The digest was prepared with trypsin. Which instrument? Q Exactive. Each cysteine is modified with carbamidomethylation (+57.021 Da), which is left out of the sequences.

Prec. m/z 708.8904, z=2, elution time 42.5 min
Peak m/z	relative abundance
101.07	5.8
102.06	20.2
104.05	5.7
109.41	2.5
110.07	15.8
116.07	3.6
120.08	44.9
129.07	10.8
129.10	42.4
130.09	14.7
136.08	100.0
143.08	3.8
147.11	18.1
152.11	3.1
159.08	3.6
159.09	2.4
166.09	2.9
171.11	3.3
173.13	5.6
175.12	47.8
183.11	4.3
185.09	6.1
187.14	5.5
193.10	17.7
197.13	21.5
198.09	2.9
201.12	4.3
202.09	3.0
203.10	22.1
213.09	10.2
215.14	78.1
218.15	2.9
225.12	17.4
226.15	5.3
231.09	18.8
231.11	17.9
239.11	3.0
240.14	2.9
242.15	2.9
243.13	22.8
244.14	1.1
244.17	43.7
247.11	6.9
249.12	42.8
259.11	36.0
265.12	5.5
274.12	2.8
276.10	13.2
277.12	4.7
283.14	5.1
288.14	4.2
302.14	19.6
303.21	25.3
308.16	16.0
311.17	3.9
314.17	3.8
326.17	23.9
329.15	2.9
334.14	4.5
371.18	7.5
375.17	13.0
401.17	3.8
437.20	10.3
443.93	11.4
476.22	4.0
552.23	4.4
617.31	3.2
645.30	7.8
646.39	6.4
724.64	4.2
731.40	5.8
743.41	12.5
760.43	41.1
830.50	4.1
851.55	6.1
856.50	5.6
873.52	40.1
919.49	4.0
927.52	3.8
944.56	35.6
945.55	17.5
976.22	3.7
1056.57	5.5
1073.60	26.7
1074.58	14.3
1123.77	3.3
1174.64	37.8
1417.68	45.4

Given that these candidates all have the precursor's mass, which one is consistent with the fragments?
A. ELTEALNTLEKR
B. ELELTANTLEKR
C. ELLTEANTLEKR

Option A: ELTEALNTLEKR. Ion types: b and y; matched: 9 for A, 6 for B and 6 for C.

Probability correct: 99%
Annotation: 175.12 y1 | 303.21 y2 | 646.39 y5 | 760.43 y6 | 873.52 y7 | 944.56 y8 | 1073.60 y9 | 1174.64 y10 | 243.13 b2 | 743.41 y6-NH3 | 856.50 y7-NH3 | 927.52 y8-NH3 | 1056.57 y9-NH3 | 225.12 b2-H2O | 326.17 b3-H2O | 102.06 a1 | 215.14 a2 | 302.14 int. TEA | 314.17 int. EAL